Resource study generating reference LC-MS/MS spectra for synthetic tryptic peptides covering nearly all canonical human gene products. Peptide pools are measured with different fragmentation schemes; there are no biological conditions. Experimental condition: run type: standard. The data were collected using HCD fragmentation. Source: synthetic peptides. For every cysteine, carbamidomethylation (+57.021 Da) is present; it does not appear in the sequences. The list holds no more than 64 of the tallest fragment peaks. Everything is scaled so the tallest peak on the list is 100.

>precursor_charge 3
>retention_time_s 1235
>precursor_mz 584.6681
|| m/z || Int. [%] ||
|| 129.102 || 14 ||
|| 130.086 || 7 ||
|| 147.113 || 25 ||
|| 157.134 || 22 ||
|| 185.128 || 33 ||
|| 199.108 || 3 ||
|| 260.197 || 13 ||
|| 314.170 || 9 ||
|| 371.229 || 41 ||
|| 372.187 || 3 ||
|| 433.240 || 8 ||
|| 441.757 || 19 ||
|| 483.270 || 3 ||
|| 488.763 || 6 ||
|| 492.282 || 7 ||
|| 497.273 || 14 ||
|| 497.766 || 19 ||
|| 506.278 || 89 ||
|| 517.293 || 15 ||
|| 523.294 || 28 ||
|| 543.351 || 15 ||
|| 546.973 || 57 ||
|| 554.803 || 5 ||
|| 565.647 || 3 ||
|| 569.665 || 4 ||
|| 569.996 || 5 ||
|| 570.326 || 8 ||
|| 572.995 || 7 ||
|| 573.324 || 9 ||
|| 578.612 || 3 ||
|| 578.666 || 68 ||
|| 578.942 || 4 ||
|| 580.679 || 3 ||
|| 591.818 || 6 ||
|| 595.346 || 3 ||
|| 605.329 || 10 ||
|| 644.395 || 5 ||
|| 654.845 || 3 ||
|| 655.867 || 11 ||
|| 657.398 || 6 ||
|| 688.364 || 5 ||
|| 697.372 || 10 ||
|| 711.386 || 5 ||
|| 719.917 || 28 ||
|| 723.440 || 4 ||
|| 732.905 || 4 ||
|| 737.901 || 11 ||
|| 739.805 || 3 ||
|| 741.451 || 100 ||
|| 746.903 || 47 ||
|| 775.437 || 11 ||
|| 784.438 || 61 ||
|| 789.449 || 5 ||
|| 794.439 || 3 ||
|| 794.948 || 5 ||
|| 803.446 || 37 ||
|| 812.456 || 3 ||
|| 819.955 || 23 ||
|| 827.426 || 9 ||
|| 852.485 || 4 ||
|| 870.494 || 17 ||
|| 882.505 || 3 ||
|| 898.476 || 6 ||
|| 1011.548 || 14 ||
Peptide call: LAEKKSPQEPTPSVIK
Assignment confidence: firm
PTMs: none
Intensity explained: 89%
Bonds covered: 13 of 15
Stretches of unproven order: P7-Q8, P12-S13
Peak identities: 147.113 [y1 +K] | 260.197 [y2 +I] | 543.351 [y5 +PSV] | 644.395 [y6 +T] | 741.451 [y7 +P] | 371.229 [y7++] | 870.494 [y8 +E] | 591.818 [y11++ +SPQ] | 655.867 [y12++ +K] | 719.917 [y13++ +K] | 784.438 [y14++ +E] | 523.294 [y14+++] | 819.955 [y15++ +A] | 546.973 [y15+++] | 185.128 [b2 +LA] | 314.170 [b3 +E] | 657.398 [b6 +KKS] | 882.505 [b8 +PQ] | 441.757 [b8++] | 1011.548 [b9 +E] | 506.278 [b9++] | 554.803 [b10++ +P] | 605.329 [b11++ +T] | 697.372 [b13++ +PS] | 746.903 [b14++ +V] | 803.446 [b15++ +I] | 129.102 [y1-H2O] | 130.086 [y1-NH3] | 723.440 [y7-H2O] | 852.485 [y8-H2O] | 775.437 [y14-H2O++] | 433.240 [b8-NH3++] | 497.273 [b9-H2O++] | 497.766 [b9-NH3++] | 688.364 [b13-H2O++] | 737.901 [b14-H2O++] | 794.439 [b15-H2O++] | 157.134 [a2] | 578.666 [precursor-H2O+++] | 199.108 [internal-PT] | 595.346 [internal-PTPSVI] | 794.948 [b15-H2O++ iso1]